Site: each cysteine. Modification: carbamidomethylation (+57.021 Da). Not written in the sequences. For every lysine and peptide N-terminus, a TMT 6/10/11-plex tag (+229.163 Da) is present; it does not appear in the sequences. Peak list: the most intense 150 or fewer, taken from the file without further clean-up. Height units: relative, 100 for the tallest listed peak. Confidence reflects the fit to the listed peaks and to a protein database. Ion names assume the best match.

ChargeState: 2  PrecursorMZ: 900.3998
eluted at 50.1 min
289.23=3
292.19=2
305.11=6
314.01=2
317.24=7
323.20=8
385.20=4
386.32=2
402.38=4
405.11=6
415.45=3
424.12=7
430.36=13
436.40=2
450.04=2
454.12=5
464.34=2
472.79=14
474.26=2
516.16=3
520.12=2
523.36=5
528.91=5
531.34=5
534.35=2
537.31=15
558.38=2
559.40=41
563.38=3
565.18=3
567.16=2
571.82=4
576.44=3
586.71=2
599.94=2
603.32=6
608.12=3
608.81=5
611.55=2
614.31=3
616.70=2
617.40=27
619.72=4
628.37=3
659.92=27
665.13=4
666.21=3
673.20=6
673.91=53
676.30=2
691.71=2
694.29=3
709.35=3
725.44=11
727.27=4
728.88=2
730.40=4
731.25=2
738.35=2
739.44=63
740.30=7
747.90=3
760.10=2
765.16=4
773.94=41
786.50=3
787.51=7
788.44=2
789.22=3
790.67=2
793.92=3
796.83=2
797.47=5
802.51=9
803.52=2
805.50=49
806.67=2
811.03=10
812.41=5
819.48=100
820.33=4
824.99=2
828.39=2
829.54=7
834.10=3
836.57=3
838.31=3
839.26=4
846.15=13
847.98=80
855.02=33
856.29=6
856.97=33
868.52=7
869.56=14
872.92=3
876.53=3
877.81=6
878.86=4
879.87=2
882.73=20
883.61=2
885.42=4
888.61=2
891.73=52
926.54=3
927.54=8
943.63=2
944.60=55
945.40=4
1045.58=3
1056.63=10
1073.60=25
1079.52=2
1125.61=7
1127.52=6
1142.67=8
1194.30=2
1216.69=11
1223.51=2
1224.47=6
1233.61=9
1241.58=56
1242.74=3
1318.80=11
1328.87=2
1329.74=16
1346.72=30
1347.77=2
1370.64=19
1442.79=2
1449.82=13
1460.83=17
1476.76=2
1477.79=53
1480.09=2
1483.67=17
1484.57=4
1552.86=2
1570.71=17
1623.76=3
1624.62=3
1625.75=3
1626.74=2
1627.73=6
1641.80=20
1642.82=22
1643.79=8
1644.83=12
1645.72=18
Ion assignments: 323.20 = y3 | 454.12 = y4 | 727.27 = y6 | 856.29 = y7 | 1127.52 = y9 | 1241.58 = y10 | 1370.64 = y11 | 1483.67 = y12 | 317.24 = b1 | 430.36 = b2 | 559.40 = b3 | 829.54 = b5 | 944.60 = b6 | 472.79 = b6++ | 1073.60 = b7 | 537.31 = b7++ | 1233.61 = b8 | 617.40 = b8++ | 1346.72 = b9 | 673.91 = b9++ | 1477.79 = b10 | 739.44 = b10++ | 819.48 = b11++ | 847.98 = b12++ | 709.35 = y6-H2O | 838.31 = y7-H2O | 1223.51 = y10-H2O | 926.54 = b6-H2O | 927.54 = b6-NH3 | 1056.63 = b7-NH3 | 1216.69 = b8-NH3 | 1329.74 = b9-NH3 | 1460.83 = b10-NH3 | 289.23 = a1 | 402.38 = a2 | 531.34 = a3 | 1045.58 = a7 | 1449.82 = a10 | 891.73 = p-H2O++ | 945.40 = b6 isotope | 1242.74 = y10 isotope | 1347.77 = b9 isotope | 1484.57 = y12 isotope
Peptide: SLENRDECLMCGS
Confidence in the match: 99%
Not ruled out: none
Precursor error: -0.0 ppm
Matched intensity: 57%
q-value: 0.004
Protein's organism: Homo sapiens
Measured neutral mass: 1798.785 Da
Termini: one end was not made by the enzyme
Order not shown by the fragments: none

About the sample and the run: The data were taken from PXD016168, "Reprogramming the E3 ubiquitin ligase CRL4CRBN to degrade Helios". Sample organism: Homo sapiens. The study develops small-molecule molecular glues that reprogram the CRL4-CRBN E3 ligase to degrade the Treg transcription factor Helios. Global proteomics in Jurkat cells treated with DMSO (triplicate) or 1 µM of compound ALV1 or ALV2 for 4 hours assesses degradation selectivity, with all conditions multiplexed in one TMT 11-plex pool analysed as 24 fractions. Sample conditions: run type: fraction series; strain: Jurkat; material: cells; health: T-cell acute lymphoblastic leukemia cell line; time: 4 hours; tmt channels: vehicle (DMSO) x3, ALV1 1 µM, ALV2 1 µM; fraction: 18. The digesting enzyme was trypsin. Spectra from Orbitrap Fusion Lumos, fragmentation method CID. Fragment m/z values are accurate only to about 0.5.